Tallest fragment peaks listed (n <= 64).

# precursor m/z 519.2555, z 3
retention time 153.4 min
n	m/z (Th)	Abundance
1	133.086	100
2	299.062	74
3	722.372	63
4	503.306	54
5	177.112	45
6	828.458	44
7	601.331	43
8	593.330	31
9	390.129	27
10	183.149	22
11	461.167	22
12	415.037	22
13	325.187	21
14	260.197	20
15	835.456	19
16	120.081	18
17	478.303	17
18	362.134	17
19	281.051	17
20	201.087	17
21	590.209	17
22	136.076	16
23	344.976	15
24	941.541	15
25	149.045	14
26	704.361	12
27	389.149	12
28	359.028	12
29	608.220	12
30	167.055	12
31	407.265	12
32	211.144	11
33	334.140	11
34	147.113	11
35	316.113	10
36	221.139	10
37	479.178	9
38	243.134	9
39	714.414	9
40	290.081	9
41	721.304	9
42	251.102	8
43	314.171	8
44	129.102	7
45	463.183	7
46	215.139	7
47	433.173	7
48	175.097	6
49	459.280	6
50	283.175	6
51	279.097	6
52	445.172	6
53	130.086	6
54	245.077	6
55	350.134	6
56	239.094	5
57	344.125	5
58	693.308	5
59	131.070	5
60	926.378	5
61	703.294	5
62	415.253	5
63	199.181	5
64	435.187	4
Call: EN(+0.98)YAELLEDAFLK
Estimated probability: 0.98
Elemental formula: C71H106N14O25
Share of listed intensity explained: 36%
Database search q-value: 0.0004
Protein: Collagen alpha-1(VI) chain (COL6A1, P12109)
Organism: Homo sapiens
Precursor neutral mass: 1554.745 Da
Fragment annotation: 120.081 [immonium F]; 129.102 [y1-H2O]; 130.086 [y1-NH3]; 136.076 [immonium Y]; 147.113 [y1]; 245.077 [b2]; 260.197 [y2]; 314.171 [internal AEL]; 316.113 [internal EDA]; 334.140 [internal DAF]; 350.134 [internal N(+0.98)YA]; 390.129 [b3-H2O]; 407.265 [y3]; 461.167 [b4-H2O]; 463.183 [internal EDAF]; 478.303 [y4]; 479.178 [b4]; 590.209 [b5-H2O]; 593.330 [y5]; 608.220 [b5]; 693.308 [a6]; 703.294 [b6-H2O]; 704.361 [y6-H2O]; 721.304 [b6]; 722.372 [y6]; 835.456 [y7]

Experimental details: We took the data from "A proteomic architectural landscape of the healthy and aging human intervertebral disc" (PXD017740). The sample is from Homo sapiens. Spatial proteomics of human lumbar intervertebral discs from a young and an aged cadaver, sampling 11 locations (outer and inner annulus fibrosus, nucleus pulposus and transition zone) across three disc levels to build a reference proteome and describe age-related changes. Conditions of this sample: material: intervertebral disc; extract: 4M guanidine hydrochloride extract, tryptic peptides; fraction: high pH reversed-phase fraction 2. Protease used: trypsin. Spectra from Orbitrap Fusion Lumos, fragmentation method HCD.